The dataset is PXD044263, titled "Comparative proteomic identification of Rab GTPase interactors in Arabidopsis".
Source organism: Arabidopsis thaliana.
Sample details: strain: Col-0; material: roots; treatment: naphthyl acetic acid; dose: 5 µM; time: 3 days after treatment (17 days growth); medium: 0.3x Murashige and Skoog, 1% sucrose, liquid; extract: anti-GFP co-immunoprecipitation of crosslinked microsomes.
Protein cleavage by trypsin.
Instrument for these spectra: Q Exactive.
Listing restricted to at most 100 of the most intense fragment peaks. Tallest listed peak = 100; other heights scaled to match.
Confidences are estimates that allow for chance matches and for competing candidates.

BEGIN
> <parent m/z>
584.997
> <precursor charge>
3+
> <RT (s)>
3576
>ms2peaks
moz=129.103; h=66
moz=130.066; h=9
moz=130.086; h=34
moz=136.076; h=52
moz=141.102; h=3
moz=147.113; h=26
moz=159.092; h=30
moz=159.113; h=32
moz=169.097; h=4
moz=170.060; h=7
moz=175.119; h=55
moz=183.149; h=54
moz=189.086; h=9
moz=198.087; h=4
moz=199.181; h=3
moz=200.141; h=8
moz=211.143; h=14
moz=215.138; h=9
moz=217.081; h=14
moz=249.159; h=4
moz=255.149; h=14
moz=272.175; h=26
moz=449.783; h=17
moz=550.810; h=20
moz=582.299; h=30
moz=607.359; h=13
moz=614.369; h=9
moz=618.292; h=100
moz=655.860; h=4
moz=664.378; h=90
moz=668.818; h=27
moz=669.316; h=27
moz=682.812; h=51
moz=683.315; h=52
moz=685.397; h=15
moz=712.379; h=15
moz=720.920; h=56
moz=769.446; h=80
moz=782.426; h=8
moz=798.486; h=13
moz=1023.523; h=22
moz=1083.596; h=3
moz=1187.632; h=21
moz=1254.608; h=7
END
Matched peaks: 175.119 = y1+; 449.783 = y7++; 550.810 = y9++; 607.359 = y10++; 664.378 = y11++; 720.920 = y12++; 769.446 = y13++; 1083.596 = y9-NH3+; 655.860 = y11-NH3++; 198.087 = b3-H2O+
Possible identities: {"GSAPINLSDRLNQVLR": "high, 90%"}
PTMs: none | Matched intensity: 30% | Observed mass: 1751.969 Da | Residues whose order the peaks leave open: G1-A3, S8-D9, R10-L15